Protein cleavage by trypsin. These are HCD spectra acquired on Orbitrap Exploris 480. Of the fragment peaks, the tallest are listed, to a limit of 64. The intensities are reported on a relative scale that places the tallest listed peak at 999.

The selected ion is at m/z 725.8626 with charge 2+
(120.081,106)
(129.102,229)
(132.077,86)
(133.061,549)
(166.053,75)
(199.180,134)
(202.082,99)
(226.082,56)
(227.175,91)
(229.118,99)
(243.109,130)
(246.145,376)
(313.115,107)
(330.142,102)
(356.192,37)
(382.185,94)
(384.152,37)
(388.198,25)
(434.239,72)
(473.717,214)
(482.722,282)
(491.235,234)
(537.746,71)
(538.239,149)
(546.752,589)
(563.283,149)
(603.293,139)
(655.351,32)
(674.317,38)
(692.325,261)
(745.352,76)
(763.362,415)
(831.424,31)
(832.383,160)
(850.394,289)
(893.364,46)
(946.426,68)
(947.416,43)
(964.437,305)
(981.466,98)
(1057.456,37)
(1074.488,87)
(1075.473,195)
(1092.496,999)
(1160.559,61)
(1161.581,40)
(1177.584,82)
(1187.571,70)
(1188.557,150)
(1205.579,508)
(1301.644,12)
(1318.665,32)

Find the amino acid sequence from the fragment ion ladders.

A neutral mass of 1449.711 Da follows from the precursor at m/z 725.8626 with charge 2+.

From a start of one proton (1.007), the b ions read from the N-terminal end:
b(n) 434.239: +433.232 = a gap, left open
b(n) 563.283: +129.044 = E
b(n) 692.325: +129.042 = E
b(n) 763.362: +71.037 = A
b(n) 850.394: +87.032 = S
b(n) 964.437: +114.043 = N
b(n) 1092.496: +128.059 = Q
b(n) 1205.579: +113.083 = L/I
b(n) 1318.665: +113.086 = L/I
Step from the last b ion to MH+ less water: 114.04 = N

That gives [433.232 Da]EEASNQLLN; these steps do not settle the rest. L stands for leucine or isoleucine, which have the same mass.

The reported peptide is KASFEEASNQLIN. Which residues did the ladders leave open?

KASF accounts for the 433.232 gap (calc. 433.233).
Calculated mass 1449.710 Da; observed 1449.711 Da.

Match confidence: 0.99
Fragment ions: 120.08 [imm. F]; 133.06 [y1]; 199.18 [int(LI-CO)]; 202.08 [int(SN)]; 227.18 [int(LI)]; 229.12 [y2-NH3]; 243.11 [int(NQ)]; 246.15 [y2]; 330.14 [int(SNQ)]; 356.19 [int(NQL)]; 382.19 [b7++]; 434.24 [b4]; 473.72 [b9-H2O++]; 482.72 [b9++]; 537.75 [b10-H2O++]; 538.24 [b10-NH3++]; 546.75 [b10++]; 563.28 [b5]; 603.29 [b11++]; 674.32 [b6-H2O]; 692.33 [b6]; 745.35 [b7-H2O]; 763.36 [b7]; 832.38 [b8-H2O]; 850.39 [b8]; 946.43 [b9-H2O]; 947.42 [b9-NH3]; 964.44 [b9]; 1074.49 [b10-H2O]; 1075.47 [b10-NH3]; 1092.50 [b10]; 1177.58 [a11]; 1187.57 [b11-H2O]; 1188.56 [b11-NH3]; 1205.58 [b11]; 1301.64 [b12-NH3]; 1318.67 [b12]